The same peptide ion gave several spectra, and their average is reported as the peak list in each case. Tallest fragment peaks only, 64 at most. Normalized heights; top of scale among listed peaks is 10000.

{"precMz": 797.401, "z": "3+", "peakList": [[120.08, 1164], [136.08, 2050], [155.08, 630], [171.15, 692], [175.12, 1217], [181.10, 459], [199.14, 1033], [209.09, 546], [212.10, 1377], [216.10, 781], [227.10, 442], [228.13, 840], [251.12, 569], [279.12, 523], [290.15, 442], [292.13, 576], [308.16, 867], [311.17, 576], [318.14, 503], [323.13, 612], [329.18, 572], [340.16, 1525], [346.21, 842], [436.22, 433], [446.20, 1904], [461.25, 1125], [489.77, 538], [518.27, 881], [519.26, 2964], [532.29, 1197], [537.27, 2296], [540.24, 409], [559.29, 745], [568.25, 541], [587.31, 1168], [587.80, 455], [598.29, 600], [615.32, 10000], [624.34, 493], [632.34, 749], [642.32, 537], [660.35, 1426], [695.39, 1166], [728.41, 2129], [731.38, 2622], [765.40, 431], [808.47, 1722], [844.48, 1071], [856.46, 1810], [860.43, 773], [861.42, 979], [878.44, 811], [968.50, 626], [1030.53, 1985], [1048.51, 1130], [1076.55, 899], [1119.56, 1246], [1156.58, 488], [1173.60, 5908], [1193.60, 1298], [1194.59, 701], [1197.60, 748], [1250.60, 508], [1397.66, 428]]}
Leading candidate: RPELQALC(cam)TQYGELAQAGTQR
Confidence: 0.99
Competing matches: none
PTMs: carbamidomethylation on C8 | Formula: C100H164N32O34S | Explained intensity: 28% | Bond coverage: 12 of 20 | From protein: Bifunctional protein PutA (putA, P09546) | Position in protein: 1153-1173 | Organism: Escherichia coli
Peak annotations:
m/z 175.12: y1 +R
m/z 461.25: y4 +GTQ
m/z 532.29: y5 +A
m/z 660.35: y6 +Q
m/z 731.38: y7 +A
m/z 844.48: y8 +L
m/z 1030.53: y10 +GE
m/z 1193.60: y11 +Y
m/z 624.34: b5
m/z 695.39: b6 +A
m/z 808.47: b7 +L
m/z 968.50: b8 +C(cam)
m/z 1197.60: b10 +TQ
m/z 446.20: internal-ALC(cam)T
m/z 136.08: immonium Y
m/z 1194.59: y11 isotope

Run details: The material is from Escherichia coli. Precursor fragmentation: HCD.